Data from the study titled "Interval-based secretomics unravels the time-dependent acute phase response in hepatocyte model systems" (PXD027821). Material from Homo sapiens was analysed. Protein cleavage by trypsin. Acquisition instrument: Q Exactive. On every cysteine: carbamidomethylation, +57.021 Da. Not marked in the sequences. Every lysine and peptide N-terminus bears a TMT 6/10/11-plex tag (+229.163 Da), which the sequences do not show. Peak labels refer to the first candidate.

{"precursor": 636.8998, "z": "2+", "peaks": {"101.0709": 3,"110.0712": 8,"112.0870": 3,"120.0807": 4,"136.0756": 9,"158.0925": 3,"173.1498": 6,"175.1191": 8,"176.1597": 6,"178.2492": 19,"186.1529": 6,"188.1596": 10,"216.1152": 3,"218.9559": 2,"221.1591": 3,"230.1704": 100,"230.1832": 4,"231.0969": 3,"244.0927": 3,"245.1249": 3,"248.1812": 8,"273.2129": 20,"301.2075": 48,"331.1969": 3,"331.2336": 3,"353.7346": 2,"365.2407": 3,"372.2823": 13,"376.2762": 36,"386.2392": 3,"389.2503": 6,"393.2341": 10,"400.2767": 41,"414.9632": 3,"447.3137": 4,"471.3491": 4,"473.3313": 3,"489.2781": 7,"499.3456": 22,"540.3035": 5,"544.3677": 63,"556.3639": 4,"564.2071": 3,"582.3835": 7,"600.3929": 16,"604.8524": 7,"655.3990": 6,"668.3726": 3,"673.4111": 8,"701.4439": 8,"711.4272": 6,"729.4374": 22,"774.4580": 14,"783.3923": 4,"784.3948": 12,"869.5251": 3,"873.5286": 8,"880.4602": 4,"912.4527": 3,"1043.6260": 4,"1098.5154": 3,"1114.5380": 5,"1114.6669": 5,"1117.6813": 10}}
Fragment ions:
ion	m/z
y1+	376.2762
y2+	447.3137
y3+	544.3677
y4+	673.4111
y5+	774.4580
y6+	873.5286
b1+	301.2075
b2+	400.2767
b3+	499.3456
b4+	600.3929
b5+	729.4374
y4-H2O+	655.3990
b4-H2O+	582.3835
b5-H2O+	711.4272
a1+	273.2129
a2+	372.2823
a3+	471.3491
a5+	701.4439
internal TE	231.0969
cleaved tag	230.1704
Candidates:
  AVVTEPAK | 99%
Modifications: only the fixed ones; Formula: C52[13C]8H103N11[15N]2O16; Precursor error: -0.3 ppm; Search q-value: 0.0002; From protein: Zinc finger protein 638 (ZNF638, Q14966); Position in protein: 1867-1874; Species: Homo sapiens; Measured neutral mass: 1271.785 Da; Order taken from the database: none